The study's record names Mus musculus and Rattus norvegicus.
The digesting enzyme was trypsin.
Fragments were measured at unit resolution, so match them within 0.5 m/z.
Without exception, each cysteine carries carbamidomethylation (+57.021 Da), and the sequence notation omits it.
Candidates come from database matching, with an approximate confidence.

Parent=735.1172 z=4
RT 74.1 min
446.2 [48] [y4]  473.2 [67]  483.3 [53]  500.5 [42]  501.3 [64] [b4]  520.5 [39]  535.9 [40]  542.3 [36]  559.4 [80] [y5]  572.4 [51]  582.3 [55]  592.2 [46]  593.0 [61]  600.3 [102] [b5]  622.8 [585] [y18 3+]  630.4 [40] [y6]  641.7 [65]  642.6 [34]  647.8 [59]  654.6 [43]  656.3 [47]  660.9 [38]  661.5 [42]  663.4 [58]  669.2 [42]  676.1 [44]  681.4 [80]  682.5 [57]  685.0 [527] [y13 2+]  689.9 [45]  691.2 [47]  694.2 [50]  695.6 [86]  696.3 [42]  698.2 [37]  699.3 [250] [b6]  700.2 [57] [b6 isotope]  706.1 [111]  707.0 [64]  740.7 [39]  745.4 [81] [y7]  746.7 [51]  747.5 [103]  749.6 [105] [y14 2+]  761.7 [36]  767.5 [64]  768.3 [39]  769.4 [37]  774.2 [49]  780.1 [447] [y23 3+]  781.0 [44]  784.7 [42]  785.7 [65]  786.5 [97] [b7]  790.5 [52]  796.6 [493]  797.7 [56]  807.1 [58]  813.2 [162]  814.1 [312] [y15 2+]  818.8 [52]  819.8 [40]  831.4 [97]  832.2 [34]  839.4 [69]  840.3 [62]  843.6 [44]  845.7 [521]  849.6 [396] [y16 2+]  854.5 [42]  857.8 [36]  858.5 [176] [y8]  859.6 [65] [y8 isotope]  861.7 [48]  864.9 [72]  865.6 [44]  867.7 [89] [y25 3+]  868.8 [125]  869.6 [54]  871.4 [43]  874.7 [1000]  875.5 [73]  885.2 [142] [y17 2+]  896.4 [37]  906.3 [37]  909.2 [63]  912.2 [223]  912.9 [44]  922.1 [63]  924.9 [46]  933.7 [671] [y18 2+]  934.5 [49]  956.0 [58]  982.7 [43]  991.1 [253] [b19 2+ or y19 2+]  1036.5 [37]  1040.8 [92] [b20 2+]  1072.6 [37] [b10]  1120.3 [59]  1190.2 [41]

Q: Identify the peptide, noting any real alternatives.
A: SSYYVVSGNDPAAEEPSRAVLDALLEGK (confidence 0.99)